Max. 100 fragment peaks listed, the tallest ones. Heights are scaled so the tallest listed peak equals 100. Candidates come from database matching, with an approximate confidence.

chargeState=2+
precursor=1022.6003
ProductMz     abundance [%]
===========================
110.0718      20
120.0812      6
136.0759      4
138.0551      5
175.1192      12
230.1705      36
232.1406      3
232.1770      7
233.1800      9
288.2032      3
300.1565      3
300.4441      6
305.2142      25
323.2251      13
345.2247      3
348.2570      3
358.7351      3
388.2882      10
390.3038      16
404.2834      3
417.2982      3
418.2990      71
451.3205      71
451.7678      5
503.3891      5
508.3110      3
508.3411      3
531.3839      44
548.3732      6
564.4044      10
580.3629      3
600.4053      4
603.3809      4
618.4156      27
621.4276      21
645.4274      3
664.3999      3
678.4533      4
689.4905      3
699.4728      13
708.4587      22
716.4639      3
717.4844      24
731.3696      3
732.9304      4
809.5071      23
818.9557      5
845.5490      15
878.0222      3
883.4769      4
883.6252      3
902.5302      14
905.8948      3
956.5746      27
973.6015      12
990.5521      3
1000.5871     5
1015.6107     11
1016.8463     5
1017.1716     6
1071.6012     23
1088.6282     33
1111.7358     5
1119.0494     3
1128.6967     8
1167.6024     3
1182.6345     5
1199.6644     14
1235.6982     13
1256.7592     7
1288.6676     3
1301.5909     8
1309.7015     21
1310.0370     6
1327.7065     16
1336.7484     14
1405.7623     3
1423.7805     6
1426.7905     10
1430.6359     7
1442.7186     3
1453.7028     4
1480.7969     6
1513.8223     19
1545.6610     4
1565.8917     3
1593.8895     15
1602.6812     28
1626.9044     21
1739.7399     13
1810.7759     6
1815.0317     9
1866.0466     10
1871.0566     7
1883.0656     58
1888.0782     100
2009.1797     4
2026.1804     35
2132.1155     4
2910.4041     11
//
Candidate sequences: {"(tmtpro)-LLSVQQDFTSGLK(tmtpro)": "99%"}
PTMs: a TMTpro tag on the N-terminus and a TMTpro tag on K13 | Elemental formula: C80[13C]14H156N18[15N]4O27 | Calculated monoisotopic mass: 2043.1861 Da | Bonds covered: 12 of 12 | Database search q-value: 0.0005 | Source protein: Dysbindin (DTNBP1, Q96EV8) | Protein's organism: Homo sapiens | Observed mass: 2043.186 Da | Order not shown by the fragments: none
Interpreted peaks:
  451.3205 y1
  564.4044 y2
  621.4276 y3
  708.4587 y4
  809.5071 y5
  956.5746 y6
  1071.6012 y7
  1199.6644 y8
  1426.7905 y10
  1513.8223 y11
  1626.9044 y12
  418.2990 b1
  531.3839 b2
  618.4156 b3
  717.4844 b4
  845.5490 b5
  973.6015 b6
  1088.6282 b7
  1235.6982 b8
  1336.7484 b9
  1423.7805 b10
  1480.7969 b11
  1593.8895 b12
  1182.6345 y8-17
  1309.7015 y9-18
  600.4053 b3-18
  699.4728 b4-18
  1405.7623 b10-18
  390.3038 a1
  503.3891 a2
  689.4905 a4
  1565.8917 a12
  120.0812 immonium F
  305.2142 cleaved tag

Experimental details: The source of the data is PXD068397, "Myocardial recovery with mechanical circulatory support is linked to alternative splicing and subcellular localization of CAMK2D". Sampled organism(s): Homo sapiens. The peptides result from digestion with trypsin. Instrument | Q Exactive HF-X. Charge deconvolution was applied to those fragments whose charge was readable.